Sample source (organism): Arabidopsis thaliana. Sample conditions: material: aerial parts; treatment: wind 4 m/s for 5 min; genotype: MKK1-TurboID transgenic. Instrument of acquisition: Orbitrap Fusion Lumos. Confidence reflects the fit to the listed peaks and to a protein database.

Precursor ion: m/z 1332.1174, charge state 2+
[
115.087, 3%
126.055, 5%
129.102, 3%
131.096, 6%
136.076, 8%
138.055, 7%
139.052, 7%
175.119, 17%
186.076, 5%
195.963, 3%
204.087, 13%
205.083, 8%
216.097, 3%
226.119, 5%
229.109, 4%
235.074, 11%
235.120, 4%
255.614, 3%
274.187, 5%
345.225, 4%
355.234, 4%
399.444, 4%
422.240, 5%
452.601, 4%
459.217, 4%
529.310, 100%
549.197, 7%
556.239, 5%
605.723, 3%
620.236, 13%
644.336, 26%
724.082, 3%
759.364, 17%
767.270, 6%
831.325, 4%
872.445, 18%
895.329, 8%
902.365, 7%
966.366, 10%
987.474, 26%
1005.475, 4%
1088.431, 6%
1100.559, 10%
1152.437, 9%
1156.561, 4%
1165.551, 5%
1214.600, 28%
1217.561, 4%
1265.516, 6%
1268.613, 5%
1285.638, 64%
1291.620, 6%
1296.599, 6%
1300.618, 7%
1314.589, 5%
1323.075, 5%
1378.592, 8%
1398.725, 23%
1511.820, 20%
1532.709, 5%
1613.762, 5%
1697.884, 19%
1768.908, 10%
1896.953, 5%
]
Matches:
  M(+15.99)SEGQAM(+15.99)QAGELIANLDLDDPSAVR (confidence 0.99)
PTMs: oxidation on M1 and oxidation on M7; Chemical formula: C108H179N31O43S2; Cleavages seen: 19 of 24; From protein: Acetyl-CoA carboxylase 1 (ACC1, Q38970); Species: Arabidopsis thaliana; Measured neutral mass: 2662.220 Da
What each peak is: 175.119 [y1], 274.187 [y2], 345.225 [y3], 529.310 [y5], 644.336 [y6], 759.364 [y7], 872.445 [y8], 987.474 [y9], 1100.559 [y10], 1214.600 [y11], 1285.638 [y12], 1398.725 [y13], 1511.820 [y14], 1697.884 [y16], 1768.908 [y17], 1896.953 [y18], 235.074 [b2], 549.197 [b5], 620.236 [b6], 767.270 [b7], 895.329 [b8], 966.366 [b9], 1152.437 [b11], 1265.516 [b12], 1378.592 [b13], 1268.613 [y12-17], 556.239 [b6-64], 831.325 [b8-64], 902.365 [b9-64], 1088.431 [b11-64], 1314.589 [b13-64]